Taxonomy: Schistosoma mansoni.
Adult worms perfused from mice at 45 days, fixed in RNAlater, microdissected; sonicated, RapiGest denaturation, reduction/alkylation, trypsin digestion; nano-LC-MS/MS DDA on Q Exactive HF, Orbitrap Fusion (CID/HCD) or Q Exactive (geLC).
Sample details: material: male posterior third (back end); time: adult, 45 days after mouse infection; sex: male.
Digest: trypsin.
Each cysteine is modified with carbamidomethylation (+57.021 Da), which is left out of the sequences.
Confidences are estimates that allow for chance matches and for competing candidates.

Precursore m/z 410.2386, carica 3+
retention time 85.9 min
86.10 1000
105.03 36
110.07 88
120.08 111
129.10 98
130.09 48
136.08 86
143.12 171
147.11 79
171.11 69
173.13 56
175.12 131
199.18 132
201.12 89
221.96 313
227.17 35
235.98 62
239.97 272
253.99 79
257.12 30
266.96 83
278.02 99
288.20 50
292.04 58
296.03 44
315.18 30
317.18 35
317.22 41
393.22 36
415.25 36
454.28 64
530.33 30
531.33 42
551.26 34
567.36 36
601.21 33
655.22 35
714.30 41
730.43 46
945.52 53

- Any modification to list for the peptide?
  No, none to report.

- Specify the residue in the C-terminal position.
  K = lysine.

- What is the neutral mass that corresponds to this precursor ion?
  Neutral mass = 3 × (m/z − 1.00728) = 1227.694 Da.

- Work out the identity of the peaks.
  y1 +K	147.11
y3 +GL	317.22
y4 +H	454.28
y5 +L	567.36
y6 +Y	730.43
y9 +GSA	945.52
b2 +LG	171.11
y1-H2O	129.10
y1-NH3	130.09
a2	143.12
immonium L/I	86.10
immonium H	110.07
immonium Y	136.08

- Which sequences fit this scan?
  LGLGSAYLHGLK - 0.99

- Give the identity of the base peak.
  m/z 86.10 = immonium L/I; the immonium ion of leucine or isoleucine.

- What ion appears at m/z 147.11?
  For m/z 147.11, the assignment is y1: the last residue (K), charge 1+.

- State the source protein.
  Dolichol-phosphate mannosyltransferase subunit 1 (DPM, Q9GYZ1), residues 73 to 84 (other genes whose proteins hold it: 1).